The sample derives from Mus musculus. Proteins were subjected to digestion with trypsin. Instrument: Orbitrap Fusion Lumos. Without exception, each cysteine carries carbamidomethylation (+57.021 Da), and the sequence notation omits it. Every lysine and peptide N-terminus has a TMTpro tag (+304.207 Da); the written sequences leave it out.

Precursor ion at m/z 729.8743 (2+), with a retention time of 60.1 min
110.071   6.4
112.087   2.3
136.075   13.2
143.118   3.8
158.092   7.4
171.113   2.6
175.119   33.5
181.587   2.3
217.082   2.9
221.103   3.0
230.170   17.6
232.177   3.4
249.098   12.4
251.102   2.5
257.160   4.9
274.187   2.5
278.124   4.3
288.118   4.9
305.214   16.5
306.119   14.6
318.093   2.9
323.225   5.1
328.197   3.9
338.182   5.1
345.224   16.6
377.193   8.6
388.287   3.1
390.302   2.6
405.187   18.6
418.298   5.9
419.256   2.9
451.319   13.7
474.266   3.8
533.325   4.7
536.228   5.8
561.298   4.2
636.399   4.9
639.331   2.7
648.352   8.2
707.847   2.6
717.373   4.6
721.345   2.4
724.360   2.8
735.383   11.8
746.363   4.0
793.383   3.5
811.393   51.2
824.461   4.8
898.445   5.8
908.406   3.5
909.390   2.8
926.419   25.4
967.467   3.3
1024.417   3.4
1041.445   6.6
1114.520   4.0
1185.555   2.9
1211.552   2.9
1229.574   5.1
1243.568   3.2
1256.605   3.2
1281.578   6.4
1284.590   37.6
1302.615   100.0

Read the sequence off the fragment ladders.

The neutral mass is 1457.734 Da for the 2+ precursor at m/z 729.8743.

y series, read from the C-terminus, beginning at water plus a proton (19.018):
y1 175.119: +156.101 = R
y2 274.187: +99.068 = V
y3 345.224: +71.037 = A
y4 474.266: +129.042 = E
y5 561.298: +87.032 = S
y6 724.360: +163.062 = Y
y7 811.393: +87.033 = S
y8 926.419: +115.026 = D
y9 1041.445: +115.026 = D
From the last y ion to the whole peptide (MH+): 417.30 = L/I with the terminal +304.21

b ions: N-terminus first, starting mass one proton (1.007):
b1 418.298: +417.291 = L/I with the terminal +304.21
b2 533.325: +115.027 = D
b3 648.352: +115.027 = D
b4 735.383: +87.031 = S
b5 898.445: +163.062 = Y
b7 1114.520: +216.075 = maybe D + T, or E + S; order not shown
b8 1185.555: +71.035 = A
Difference between MH+ less water and the last b ion: 255.18 = maybe R + V; order not shown

LDDSYSEAVR is the matched peptide, and its calculated mass is 1457.732 Da. Note that the steps do not separate L from I.

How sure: confident
Annotation: [(112.087, "immonium R-NH3"), (136.075, "immonium Y"), (143.118, "internal-AV-CO"), (158.092, "y1-NH3"), (171.113, "internal-AV"), (175.119, "y1"), (217.082, "internal-SE"), (251.102, "internal-SY"), (257.160, "y2-NH3"), (274.187, "y2"), (288.118, "internal-SEA"), (305.214, "cleaved tag"), (318.093, "internal-DDS"), (328.197, "y3-NH3"), (345.224, "y3"), (390.302, "a1"), (418.298, "b1"), (474.266, "y4"), (533.325, "b2"), (561.298, "y5"), (648.352, "b3"), (717.373, "b4-H2O"), (724.360, "y6"), (735.383, "b4"), (793.383, "y7-H2O"), (811.393, "y7"), (898.445, "b5"), (908.406, "y8-H2O"), (909.390, "y8-NH3"), (926.419, "y8"), (967.467, "b6-H2O"), (1024.417, "y9-NH3"), (1041.445, "y9"), (1114.520, "b7"), (1185.555, "b8")]